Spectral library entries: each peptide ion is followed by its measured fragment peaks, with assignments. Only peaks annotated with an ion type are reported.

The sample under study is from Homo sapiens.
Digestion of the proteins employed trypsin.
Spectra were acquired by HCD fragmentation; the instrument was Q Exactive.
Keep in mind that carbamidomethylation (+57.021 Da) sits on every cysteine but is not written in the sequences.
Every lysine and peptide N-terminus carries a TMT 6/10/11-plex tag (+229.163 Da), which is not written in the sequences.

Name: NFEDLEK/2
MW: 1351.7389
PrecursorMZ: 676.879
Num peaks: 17
102.056 6 imm. E
120.081 13 imm. F
230.171 100 intact tag
344.215 20 b1
376.277 48 y1
463.291 6 a2
491.284 3 b2
505.319 11 y2
618.405 22 y3
620.330 8 b3
668.362 8 precursor-NH3^2
733.439 9 y4
735.351 29 b4
848.440 7 b5
862.467 7 y5
977.478 11 b6
1009.535 7 y6
Certainty: firm, 99%

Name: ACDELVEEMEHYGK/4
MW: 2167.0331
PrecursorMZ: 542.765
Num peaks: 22
102.055 100 imm. E
110.071 56 imm. H
136.076 12 imm. Y
230.170 51 intact tag
273.213 6 a1
301.208 6 b1
358.160 5 internal DEL
367.214 22 y4^2
376.275 51 y1
433.241 5 a2
433.296 69 y2
461.237 12 b2
576.264 68 b3
596.360 63 y3
617.290 5 y8-H2O^2
626.297 10 y8^2
675.829 5 y9^2
677.314 21 a4
705.306 85 b4
733.424 23 y4
790.393 15 a5
818.391 28 b5
Certainty: firm, 99%

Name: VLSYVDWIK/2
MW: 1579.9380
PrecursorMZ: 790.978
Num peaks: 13
136.076 16 imm. Y
159.092 12 imm. W
230.171 100 intact tag
301.244 16 a1
329.239 21 b1
376.277 49 y1
442.324 10 b2
489.362 11 y2
529.356 7 b3
674.408 6 b4-H2O
675.443 15 y3
692.424 5 b4
906.517 16 b6
Certainty: firm, 99%

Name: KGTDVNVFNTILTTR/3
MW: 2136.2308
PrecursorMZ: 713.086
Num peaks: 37
120.081 13 imm. F
158.093 4 y1-NH3
175.119 16 y1
214.119 3 internal VN
230.170 24 intact tag
259.140 5 y2-NH3
262.119 3 internal FN
276.167 4 y2
360.188 5 y3-NH3
363.167 4 internal FNT
377.215 7 y3
430.766 100 b4^2
473.273 3 y4-NH3
480.302 16 b5^2
490.299 12 y4
537.322 85 b6^2
586.357 4 y5-NH3
586.856 32 b7^2
603.384 9 y5
660.392 15 b8^2
704.424 15 y6
707.080 5 precursor-H2O^3
707.411 15 precursor-NH3^3
717.410 14 b9^2
758.930 8 b10-H2O^2
767.938 7 b10^2
801.455 4 y7-NH3
818.474 26 y7
860.526 13 b4
959.597 3 b5
965.543 31 y8
1064.613 8 y9
1073.639 11 b6
1172.713 3 b7
1178.655 11 y10
1277.723 14 y11
1550.825 3 y14
Certainty: firm, 99%